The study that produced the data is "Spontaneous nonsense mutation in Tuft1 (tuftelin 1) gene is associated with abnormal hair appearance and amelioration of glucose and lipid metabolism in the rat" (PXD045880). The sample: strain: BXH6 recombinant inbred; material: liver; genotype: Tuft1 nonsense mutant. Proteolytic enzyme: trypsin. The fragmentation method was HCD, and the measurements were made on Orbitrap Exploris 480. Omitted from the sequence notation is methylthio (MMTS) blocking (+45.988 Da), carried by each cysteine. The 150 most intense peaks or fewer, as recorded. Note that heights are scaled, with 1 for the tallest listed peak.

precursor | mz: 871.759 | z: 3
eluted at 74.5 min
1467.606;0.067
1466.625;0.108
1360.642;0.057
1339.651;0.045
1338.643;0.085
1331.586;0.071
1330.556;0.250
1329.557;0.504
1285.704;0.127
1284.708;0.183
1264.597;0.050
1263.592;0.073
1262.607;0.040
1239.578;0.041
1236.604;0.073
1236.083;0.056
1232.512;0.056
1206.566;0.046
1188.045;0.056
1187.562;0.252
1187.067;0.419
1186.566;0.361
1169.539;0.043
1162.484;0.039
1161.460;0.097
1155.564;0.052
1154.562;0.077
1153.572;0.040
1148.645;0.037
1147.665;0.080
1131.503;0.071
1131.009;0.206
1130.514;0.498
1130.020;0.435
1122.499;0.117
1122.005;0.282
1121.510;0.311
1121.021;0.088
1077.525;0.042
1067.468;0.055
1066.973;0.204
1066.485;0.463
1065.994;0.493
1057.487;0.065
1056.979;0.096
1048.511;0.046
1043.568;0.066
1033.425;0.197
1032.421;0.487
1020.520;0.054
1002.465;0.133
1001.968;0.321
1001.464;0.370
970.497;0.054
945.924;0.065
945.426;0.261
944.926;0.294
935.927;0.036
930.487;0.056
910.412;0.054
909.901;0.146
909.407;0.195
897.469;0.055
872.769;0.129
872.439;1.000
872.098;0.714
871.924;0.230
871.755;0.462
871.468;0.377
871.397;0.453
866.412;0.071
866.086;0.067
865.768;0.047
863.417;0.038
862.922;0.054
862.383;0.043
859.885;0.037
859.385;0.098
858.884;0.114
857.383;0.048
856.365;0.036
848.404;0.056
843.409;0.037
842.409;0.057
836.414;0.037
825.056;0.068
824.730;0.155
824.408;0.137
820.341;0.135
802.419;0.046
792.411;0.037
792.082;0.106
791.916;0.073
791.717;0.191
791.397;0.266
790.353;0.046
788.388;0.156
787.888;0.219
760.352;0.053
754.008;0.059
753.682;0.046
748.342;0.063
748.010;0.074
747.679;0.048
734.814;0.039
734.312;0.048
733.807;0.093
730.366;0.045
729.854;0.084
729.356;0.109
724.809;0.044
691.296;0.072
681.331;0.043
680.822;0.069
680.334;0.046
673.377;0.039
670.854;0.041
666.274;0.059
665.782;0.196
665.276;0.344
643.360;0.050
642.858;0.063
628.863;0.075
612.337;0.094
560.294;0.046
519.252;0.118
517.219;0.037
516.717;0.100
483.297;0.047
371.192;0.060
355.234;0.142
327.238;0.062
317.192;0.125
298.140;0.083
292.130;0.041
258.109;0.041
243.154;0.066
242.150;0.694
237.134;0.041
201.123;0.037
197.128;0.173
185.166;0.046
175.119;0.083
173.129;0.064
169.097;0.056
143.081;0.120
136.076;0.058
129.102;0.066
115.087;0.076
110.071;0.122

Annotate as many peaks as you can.
175.119 = y1 +R, 317.192 = y3 +AA, 519.252 = y5 +SD, 691.296 = y7 +GD, 820.341 = y8 +E, 1032.421 = y10 +PD, 516.717 = y10++, 1161.460 = y11 +E, 1232.512 = y12 +A, 1329.557 = y13 +P, 665.276 = y13++, 1466.625 = y14 +H, 733.807 = y14++, 790.353 = y15++ +L, 858.884 = y16++ +H, 909.407 = y17++ +T, 944.926 = y18++ +A, 1001.464 = y19++ +L, 1065.994 = y20++ +E, 1130.020 = y21++ +Q, 1186.566 = y22++ +L, 1236.083 = y23++ +V, 143.081 = b2 +AA, 242.150 = b3 +V, 355.234 = b4 +L, 483.297 = b5 +Q, 612.337 = b6 +E, 1147.665 = b11, 1284.708 = b12 +H, 642.858 = b12++, 897.469 = b17++, 724.809 = y14-H2O++, 935.927 = y18-H2O++, 1056.979 = y20-H2O++, 1121.021 = y21-H2O++, 1121.510 = y21-NH3++, 1262.607 = y24-H2O++, 115.087 = a2, 327.238 = a4, 865.768 = precursor-H2O+++, 866.086 = precursor-NH3+++, 871.755 = precursor+++, 169.097 = internal PA, 258.109 = internal QE, 298.140 = internal PAE, 371.192 = internal LQE, 110.071 = imm H, 243.154 = b3 isotope, 517.219 = y10++ isotope, 643.360 = b12++ isotope, 665.782 = y13++ isotope, 734.312 = y14++ isotope, 734.814 = y14++ 2nd isotope, 859.385 = y16++ isotope, 859.885 = y16++ 2nd isotope, 909.901 = y17++ isotope, 945.426 = y18++ isotope, 945.924 = y18++ 2nd isotope, 1001.968 = y19++ isotope, 1002.465 = y19++ 2nd isotope, 1033.425 = y10 isotope, 1057.487 = y20-H2O++ isotope, 1122.005 = y21-NH3++ isotope, 1122.499 = y21-NH3++ 2nd isotope, 1130.514 = y21++ isotope, 1131.009 = y21++ 2nd isotope, 1131.503 = y21++ 3rd isotope, 1187.067 = y22++ isotope, 1187.562 = y22++ 2nd isotope, 1285.704 = b12 isotope, 1330.556 = y13 isotope

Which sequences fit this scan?
  AAVLQELATHLHPAEPDEGDSDAAR (prob. 99%)

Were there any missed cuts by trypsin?
The peptide contains none.

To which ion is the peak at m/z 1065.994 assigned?
m/z 1065.994 is assigned as y20++, that is, the last 20 residues (ELATHLHPAEPDEGDSDAAR), charge 2+.

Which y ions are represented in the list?
y1, y3, y5, y7, y8, y10, y11, y12, y13, y14, y15, y16, y17, y18, y19, y20, y21, y22 and y23.

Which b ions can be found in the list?
b2, b3, b4, b5, b6, b11, b12 and b17.